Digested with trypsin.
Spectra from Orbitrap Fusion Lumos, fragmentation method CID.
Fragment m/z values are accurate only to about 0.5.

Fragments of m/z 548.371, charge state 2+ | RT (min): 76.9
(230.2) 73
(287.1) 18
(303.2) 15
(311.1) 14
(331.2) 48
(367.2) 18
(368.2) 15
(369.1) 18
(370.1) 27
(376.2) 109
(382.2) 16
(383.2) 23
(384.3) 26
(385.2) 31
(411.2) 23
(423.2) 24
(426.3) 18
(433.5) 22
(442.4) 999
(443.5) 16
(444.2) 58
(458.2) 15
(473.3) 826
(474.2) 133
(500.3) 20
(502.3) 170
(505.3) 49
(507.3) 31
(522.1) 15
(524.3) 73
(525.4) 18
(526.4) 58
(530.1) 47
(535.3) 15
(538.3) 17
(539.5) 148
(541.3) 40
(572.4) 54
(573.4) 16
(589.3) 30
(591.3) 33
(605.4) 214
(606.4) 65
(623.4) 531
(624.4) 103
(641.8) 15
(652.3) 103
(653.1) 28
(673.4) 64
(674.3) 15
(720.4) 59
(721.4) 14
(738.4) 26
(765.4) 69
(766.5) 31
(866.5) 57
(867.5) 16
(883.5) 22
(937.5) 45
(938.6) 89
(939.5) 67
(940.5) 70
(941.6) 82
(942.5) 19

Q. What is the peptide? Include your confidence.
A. VLPITVPK(tmt)
ID confidence: confident

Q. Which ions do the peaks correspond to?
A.
ion	m/z
y1	376.2
b4	423.2
y6^2+	442.4
y2	473.3
y2 iso1	474.2
b5	524.3
b5 iso1	525.4
parent-H2O^2+	539.5
y3	572.4
y3 iso1	573.4
b6-H2O	605.4
b6-H2O iso1	606.4
b6	623.4
b6 iso1	624.4
y4	673.4
y4 iso1	674.3
b7	720.4
b7 iso1	721.4
y6-NH3	866.5
y6-NH3 iso1	867.5
y6	883.5